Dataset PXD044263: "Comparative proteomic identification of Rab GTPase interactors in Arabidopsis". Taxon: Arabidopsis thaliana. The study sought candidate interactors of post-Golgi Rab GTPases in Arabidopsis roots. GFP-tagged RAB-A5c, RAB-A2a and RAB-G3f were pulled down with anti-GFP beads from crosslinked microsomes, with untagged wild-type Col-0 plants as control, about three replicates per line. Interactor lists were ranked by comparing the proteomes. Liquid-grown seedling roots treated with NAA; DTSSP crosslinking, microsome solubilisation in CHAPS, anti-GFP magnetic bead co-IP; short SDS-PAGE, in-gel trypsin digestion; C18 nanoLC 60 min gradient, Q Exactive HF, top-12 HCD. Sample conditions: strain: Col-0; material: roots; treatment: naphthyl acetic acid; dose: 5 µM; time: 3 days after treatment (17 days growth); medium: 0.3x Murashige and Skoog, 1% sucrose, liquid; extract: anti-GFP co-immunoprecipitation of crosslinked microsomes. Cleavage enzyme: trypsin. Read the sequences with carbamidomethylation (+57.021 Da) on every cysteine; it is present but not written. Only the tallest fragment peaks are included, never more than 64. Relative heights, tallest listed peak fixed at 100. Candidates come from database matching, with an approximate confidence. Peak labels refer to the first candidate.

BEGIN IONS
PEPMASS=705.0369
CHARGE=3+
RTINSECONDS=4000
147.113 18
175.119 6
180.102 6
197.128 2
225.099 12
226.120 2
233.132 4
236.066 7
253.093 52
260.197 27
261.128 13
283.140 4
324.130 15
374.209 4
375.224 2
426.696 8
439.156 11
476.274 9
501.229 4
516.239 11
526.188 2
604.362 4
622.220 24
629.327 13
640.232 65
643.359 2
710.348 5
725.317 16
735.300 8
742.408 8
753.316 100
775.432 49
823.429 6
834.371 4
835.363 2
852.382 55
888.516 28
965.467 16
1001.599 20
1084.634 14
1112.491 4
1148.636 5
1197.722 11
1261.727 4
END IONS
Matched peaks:
| m/z | ion |
|---|---|
| 147.113 | y1 |
| 260.197 | y2 |
| 375.224 | y3 |
| 476.274 | y4 |
| 604.362 | y5 |
| 775.432 | y7 |
| 888.516 | y8 |
| 1001.599 | y9 |
| 1148.636 | y10 |
| 1261.727 | y11 |
| 253.093 | b2 |
| 324.130 | b3 |
| 439.156 | b4 |
| 526.188 | b5 |
| 640.232 | b6 |
| 753.316 | b7 |
| 852.382 | b8 |
| 426.696 | b8^2 |
| 965.467 | b9 |
| 1084.634 | y10-64 |
| 1197.722 | y11-64 |
| 622.220 | b6-18 |
| 735.300 | b7-18 |
| 834.371 | b8-18 |
| 835.363 | b8-17 |
| 225.099 | a2 |
| 725.317 | a7 |
| 233.132 | int. IM(ox)-28 |
| 261.128 | int. IM(ox) |
| 374.209 | int. IM(ox)L |
Match: DHADSNIVIM(ox)LIGNKTDLK, probability 0.99
Monoisotopic mass: 2112.0885 Da
Bond coverage: 16 of 18
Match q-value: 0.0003
Neutral mass: 2112.089 Da
Residues whose order the peaks leave open: D1-H2, G13-N14